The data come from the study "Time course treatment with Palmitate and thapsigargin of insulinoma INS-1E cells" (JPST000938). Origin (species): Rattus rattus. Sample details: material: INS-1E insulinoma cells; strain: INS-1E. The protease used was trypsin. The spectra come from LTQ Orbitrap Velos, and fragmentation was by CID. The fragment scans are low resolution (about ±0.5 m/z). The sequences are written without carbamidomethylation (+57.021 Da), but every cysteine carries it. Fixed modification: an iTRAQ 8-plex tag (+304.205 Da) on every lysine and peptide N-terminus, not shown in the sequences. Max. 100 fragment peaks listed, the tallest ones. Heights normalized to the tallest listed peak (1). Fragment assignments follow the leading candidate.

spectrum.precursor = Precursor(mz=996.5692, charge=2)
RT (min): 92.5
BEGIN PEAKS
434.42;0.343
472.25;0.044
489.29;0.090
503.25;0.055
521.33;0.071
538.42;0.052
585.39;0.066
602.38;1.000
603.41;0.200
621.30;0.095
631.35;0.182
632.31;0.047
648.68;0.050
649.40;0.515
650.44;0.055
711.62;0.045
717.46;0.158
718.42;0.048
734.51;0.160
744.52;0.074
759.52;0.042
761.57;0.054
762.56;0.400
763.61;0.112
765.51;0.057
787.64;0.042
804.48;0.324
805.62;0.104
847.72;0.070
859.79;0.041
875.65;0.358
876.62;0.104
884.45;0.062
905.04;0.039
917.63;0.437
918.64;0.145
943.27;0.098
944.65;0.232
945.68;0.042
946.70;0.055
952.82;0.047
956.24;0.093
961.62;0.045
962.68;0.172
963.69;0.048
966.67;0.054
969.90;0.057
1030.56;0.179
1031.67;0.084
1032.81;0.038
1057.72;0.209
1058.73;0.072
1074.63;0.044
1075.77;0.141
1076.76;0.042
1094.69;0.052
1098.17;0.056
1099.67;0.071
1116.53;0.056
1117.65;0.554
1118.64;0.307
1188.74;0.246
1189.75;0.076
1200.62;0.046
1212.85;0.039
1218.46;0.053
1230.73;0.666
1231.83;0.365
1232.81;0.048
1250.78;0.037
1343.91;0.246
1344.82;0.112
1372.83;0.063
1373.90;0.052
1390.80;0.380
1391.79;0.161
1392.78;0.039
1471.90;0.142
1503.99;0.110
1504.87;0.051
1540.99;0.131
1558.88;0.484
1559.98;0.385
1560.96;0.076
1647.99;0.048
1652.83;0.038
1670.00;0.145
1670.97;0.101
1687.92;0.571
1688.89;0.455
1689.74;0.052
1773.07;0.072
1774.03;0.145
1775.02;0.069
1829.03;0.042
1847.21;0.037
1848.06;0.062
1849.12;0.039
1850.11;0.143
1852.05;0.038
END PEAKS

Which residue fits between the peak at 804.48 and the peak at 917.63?
Gap 113.15: leucine or isoleucine (L/I), residue mass 113.08.

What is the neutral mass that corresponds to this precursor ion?
Neutral mass: 1991.124 Da; formula: (m/z − 1.00728) × 2.

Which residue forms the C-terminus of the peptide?
Arginine, i.e. R.

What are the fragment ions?
489.29 [y5] | 602.38 [y6] | 717.46 [y7] | 804.48 [y8] | 917.63 [y9] | 1030.56 [y10] | 1117.65 [y11] | 1230.73 [y12] | 1343.91 [y13] | 1471.90 [y14] | 1558.88 [y15] | 434.42 [b1] | 521.33 [b2] | 649.40 [b3] | 762.56 [b4] | 875.65 [b5] | 962.68 [b6] | 1075.77 [b7] | 1188.74 [b8] | 1390.80 [b10] | 1503.99 [b11] | 1647.99 [b13] | 472.25 [y5-NH3] | 585.39 [y6-NH3] | 1099.67 [y11-H2O] | 1212.85 [y12-H2O] | 1540.99 [y15-H2O] | 503.25 [b2-H2O] | 631.35 [b3-H2O] | 744.52 [b4-H2O] | 944.65 [b6-H2O] | 1057.72 [b7-H2O] | 1372.83 [b10-H2O] | 1687.92 [b14-NH3] | 621.30 [a3] | 734.51 [a4] | 847.72 [a5] | 603.41 [y6 isotope] | 650.44 [b3 isotope] | 718.42 [y7 isotope] | 763.61 [b4 isotope] | 805.62 [y8 isotope] | 876.62 [b5 isotope] | 918.64 [y9 isotope] | 963.69 [b6 isotope] | 1031.67 [y10 isotope] | 1076.76 [b7 isotope] | 1118.64 [y11 isotope] | 1189.75 [b8 isotope] | 1231.83 [y12 isotope] | 1344.82 [y13 isotope] | 1391.79 [b10 isotope] | 1504.87 [b11 isotope] | 1559.98 [y15 isotope] | 1688.89 [b14-NH3 isotope]

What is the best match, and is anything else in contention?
{"ESQILSLLSDIGSGIR": "almost certain"}